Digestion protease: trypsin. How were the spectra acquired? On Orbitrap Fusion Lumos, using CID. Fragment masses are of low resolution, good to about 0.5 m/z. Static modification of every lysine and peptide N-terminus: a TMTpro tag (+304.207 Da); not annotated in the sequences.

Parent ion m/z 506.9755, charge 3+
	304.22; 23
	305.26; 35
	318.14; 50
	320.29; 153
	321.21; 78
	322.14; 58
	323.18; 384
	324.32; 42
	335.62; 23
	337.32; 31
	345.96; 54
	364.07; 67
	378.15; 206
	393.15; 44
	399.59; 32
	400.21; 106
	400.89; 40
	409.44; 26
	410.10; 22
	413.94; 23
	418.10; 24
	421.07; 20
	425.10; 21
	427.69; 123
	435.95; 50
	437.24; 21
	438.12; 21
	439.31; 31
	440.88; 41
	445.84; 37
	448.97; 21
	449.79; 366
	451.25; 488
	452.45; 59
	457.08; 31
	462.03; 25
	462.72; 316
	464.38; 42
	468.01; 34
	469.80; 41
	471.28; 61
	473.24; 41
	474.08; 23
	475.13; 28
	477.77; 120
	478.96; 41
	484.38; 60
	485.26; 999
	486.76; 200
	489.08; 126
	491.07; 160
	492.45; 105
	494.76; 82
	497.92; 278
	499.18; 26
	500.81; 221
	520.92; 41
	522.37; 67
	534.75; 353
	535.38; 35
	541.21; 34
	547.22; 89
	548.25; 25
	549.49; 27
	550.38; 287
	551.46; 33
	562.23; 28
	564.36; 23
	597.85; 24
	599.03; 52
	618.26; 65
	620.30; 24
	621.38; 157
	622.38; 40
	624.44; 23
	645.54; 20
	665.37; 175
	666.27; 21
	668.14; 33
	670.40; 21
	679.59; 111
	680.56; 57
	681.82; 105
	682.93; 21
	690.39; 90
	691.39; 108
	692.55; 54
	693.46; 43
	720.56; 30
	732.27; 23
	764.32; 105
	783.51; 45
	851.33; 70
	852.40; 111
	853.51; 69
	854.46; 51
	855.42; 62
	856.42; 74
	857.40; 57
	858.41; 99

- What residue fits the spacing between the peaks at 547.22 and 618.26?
  The residue matching the gap of 71.04 is alanine (A), residue mass 71.04.

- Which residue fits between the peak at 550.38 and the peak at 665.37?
  The gap comes to 114.99. The residue that fits is aspartate (D), residue mass 115.03.

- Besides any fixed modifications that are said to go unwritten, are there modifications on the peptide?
  No.

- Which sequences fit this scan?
  IEAHVDVK
How sure: confident

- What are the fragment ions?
  485.26 [b6^2], 451.25 [y1], 534.75 [b7^2], 550.38 [y2], 378.15 [b4^2], 486.76 [y6^2], 665.37 [y3], 427.69 [b5^2], 764.32 [y4], 547.22 [b2], 618.26 [b3], 452.45 [y1 isotope], 548.25 [b2 isotope], 666.27 [y3 isotope]

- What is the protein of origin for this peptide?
  Small ribosomal subunit protein eS1 (Rps3a, P97351), residues 121 to 128 (not unique: other genes encoding it, 1).

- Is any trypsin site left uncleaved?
  None were missed.